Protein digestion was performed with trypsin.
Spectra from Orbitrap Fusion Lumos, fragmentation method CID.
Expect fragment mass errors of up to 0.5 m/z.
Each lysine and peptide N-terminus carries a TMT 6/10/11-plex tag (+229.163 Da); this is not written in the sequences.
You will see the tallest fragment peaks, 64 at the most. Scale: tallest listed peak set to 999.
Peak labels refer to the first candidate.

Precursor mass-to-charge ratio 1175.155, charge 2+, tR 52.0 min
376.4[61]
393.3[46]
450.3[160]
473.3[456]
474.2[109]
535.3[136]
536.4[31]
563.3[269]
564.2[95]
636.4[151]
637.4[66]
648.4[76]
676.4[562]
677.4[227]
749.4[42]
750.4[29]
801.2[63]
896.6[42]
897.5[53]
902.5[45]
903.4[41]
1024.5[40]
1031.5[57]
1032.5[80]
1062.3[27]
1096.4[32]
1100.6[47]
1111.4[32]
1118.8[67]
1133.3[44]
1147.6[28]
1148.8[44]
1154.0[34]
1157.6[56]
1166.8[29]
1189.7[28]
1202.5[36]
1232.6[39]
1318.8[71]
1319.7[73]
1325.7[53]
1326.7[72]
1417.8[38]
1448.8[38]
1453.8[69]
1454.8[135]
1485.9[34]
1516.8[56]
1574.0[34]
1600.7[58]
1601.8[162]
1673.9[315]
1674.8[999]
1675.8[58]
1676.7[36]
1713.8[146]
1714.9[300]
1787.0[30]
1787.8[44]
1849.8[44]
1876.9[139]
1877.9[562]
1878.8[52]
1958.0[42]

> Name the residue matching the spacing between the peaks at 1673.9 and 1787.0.
The spacing of 113.1 matches leucine or isoleucine (L/I), whose residue mass is 113.1.

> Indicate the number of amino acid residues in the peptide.
It has 15 residues.

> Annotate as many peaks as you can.
376.4 y1 +K; 473.3 y2 +P; 636.4 y3 +Y; 749.4 y4 +L; 896.6 y5 +F; 1024.5 y6 +Q; 1318.8 y8 +FF; 1673.9 y11 +PEE; 1787.0 y12 +I; 393.3 b1 +Y; 450.3 b2 +G; 563.3 b3 +L; 676.4 b4 +I; 902.5 b6 +PE; 1031.5 b7 +E; 1325.7 b9 +FF; 1453.8 b10 +Q; 1600.7 b11 +F; 1713.8 b12 +L; 1876.9 b13 +Y; 535.3 a3; 648.4 a4; 474.2 y2 M+1; 564.2 b3 M+1; 637.4 y3 M+1; 677.4 b4 M+1; 1319.7 y8 M+1

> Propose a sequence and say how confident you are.
YGLIPEEFFQFLYPK
How sure: 99%